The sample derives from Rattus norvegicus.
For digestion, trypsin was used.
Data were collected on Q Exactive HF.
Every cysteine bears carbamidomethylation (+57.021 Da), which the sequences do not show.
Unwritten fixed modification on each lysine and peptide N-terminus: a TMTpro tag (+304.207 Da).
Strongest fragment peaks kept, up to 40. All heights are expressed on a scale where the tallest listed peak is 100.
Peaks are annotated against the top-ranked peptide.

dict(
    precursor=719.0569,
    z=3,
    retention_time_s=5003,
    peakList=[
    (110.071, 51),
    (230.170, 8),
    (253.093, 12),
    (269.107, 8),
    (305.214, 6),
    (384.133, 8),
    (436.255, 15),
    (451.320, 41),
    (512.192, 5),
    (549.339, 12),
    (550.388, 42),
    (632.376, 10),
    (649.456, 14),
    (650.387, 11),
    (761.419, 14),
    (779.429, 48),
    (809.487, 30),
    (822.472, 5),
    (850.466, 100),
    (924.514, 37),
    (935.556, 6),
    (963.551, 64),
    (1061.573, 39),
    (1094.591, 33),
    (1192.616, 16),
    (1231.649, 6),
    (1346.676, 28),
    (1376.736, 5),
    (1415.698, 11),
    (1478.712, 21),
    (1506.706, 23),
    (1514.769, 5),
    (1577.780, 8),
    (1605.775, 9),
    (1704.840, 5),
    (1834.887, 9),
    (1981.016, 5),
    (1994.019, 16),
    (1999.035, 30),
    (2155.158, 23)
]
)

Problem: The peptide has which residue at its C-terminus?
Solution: K = lysine.

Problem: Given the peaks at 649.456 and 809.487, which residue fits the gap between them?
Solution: Gap of 160.031 observed, consistent with residue mass 160.031 for cysteine (C) with carbamidomethylation.

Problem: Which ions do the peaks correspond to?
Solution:
- 451.320: y1 +K
- 550.388: y2 +V
- 649.456: y3 +V
- 809.487: y4 +C
- 924.514: y5 +D
- 1061.573: y6 +H
- 1192.616: y7 +M
- 1376.736: y9 +AI
- 436.255: b1 +M
- 549.339: b2 +L
- 650.387: b3 +T
- 779.429: b4 +E
- 850.466: b5 +A
- 963.551: b6 +I
- 1094.591: b7 +M
- 1231.649: b8 +H
- 1346.676: b9 +D
- 1506.706: b10 +C
- 1605.775: b11 +V
- 1704.840: b12 +V
- 632.376: b3-H2O
- 761.419: b4-H2O
- 822.472: a5
- 935.556: a6
- 1478.712: a10
- 1577.780: a11
- 2155.158: precursor
- 253.093: HD internal
- 269.107: MH internal
- 384.133: MHD internal
- 512.192: HDCV internal
- 110.071: H immonium
- 305.214: tag ion

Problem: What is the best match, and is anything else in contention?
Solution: MLTEAIMHDCVVK
Probability: 99%

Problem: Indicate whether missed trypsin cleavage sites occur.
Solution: No missed cleavages.